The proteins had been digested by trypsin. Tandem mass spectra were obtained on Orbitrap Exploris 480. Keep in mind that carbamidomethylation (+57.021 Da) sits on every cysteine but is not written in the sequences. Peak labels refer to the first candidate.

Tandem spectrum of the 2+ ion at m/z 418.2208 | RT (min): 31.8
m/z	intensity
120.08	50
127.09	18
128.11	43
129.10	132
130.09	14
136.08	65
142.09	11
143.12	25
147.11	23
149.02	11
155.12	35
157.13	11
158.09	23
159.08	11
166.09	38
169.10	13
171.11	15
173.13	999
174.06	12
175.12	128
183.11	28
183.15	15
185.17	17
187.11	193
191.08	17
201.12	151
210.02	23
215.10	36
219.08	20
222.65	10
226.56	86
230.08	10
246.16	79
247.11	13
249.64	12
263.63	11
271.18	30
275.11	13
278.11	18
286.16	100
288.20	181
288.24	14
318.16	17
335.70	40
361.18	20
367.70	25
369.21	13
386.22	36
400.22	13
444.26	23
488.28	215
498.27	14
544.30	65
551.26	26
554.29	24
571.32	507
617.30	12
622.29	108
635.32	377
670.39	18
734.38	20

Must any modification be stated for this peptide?
Yes, it bears oxidation on M3.

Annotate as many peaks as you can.
y1 +R: 175.12
y2 +I: 288.20
y4 +AE: 488.28
y5 +M(ox): 635.32
y5++: 318.16
y6++ +V: 367.70
b2 +TV: 201.12
y1-NH3: 158.09
y2-NH3: 271.18
y5-CH4SO: 571.32
y5-H2O: 617.30
y5-CH4SO++: 286.16
y6-CH4SO: 670.39
y6-CH4SO++: 335.70
b2-H2O: 183.11
a2: 173.13
precursor-CH4SO++: 386.22
int M(ox)A-CO: 191.08
int M(ox)A: 219.08
int VM(ox): 247.11

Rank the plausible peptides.
1. TVM(ox)AEIR (confidence 99%)

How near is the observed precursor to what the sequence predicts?
The error is +0.1 ppm, given a calculated m/z of 418.2207.